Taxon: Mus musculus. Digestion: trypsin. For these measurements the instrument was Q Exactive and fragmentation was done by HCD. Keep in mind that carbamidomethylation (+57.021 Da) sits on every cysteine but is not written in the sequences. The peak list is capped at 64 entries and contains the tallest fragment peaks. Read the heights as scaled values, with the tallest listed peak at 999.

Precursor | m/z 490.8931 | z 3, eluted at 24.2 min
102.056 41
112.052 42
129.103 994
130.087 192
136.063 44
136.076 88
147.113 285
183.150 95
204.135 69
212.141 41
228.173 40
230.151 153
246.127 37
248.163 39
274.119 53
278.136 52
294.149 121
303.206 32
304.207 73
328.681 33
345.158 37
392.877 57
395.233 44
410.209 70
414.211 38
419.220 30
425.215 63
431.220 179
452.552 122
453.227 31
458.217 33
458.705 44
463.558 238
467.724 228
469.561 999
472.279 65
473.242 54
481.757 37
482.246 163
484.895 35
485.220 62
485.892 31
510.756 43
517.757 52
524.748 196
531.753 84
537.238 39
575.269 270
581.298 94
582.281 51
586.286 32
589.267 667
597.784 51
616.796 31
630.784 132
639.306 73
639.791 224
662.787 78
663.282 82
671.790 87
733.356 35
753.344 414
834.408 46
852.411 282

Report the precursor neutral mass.
1469.657 Da, obtained as 3 × (m/z − 1.00728).

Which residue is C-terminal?
The residue is lysine (K).

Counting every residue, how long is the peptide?
The peptide has 11 residues.

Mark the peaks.
102.056: E immonium
129.103: y(1)-H2O
130.087: y(1)-NH3
136.076: Y immonium
147.113: y(1)
230.151: y(2)-CH4SO
294.149: y(2)
328.681: b(5)++
410.209: b(6)++
414.211: y(9)+++
452.552: y(10)+++
467.724: b(7)++
469.561: p-CH4SO+++
484.895: p-H2O+++
485.220: p-NH3+++
524.748: b(8)++
537.238: y(4)
589.267: b(9)++
662.787: b(10)++

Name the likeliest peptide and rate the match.
DDRIRYDNEM(ox)K
Confidence: very high